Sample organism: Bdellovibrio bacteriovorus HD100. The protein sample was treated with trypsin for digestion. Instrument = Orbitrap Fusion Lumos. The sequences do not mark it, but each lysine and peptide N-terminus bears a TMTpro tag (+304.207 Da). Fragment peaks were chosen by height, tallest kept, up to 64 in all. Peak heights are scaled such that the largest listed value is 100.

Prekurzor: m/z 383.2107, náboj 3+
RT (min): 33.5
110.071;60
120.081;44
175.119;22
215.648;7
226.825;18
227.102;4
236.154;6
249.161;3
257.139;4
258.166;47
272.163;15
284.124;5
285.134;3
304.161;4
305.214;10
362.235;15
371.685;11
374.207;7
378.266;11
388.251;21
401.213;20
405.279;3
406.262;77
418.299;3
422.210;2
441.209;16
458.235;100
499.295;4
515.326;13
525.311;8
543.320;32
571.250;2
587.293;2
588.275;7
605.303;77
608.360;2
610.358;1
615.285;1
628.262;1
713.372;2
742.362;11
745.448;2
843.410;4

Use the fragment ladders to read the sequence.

With m/z 383.2107 and charge 3+, the precursor has a neutral mass of 1146.610 Da.

Stepping through the y ions from the C-terminus, beginning from water plus a proton (19.018):
y1 175.119: +156.101 = R
y2 304.161: +129.042 = E
y3 401.213: +97.052 = P
y4 458.235: +57.022 = G
y5 605.303: +147.068 = F
y6 742.362: +137.059 = H
Interval from the last y ion to the full peptide (MH+): 405.26 = T with the terminal +304.21

From the N-terminus, the b series, with one proton (1.007) as its origin:
b1 406.262: +405.255 = T with the terminal +304.21
b2 543.320: +137.058 = H

Answer: the peptide is THFGPER, with calculated mass 1146.611 Da.

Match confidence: 0.99
Peak labels:
458.24 → y4
605.30 → y5
406.26 → b1
110.07 → imm H
120.08 → imm F
543.32 → b2
175.12 → y1
401.21 → y3
441.21 → y4-NH3
272.16 → b2²⁺
515.33 → a2
378.27 → a1
742.36 → y6
371.69 → y6²⁺
305.21 → intact tag
525.31 → b2-H2O
374.21 → b4²⁺
588.28 → y5-NH3
284.12 → internal-GPE
227.10 → internal-PE
257.14 → internal-HF-CO
304.16 → y2
285.13 → internal-HF
587.29 → y5-H2O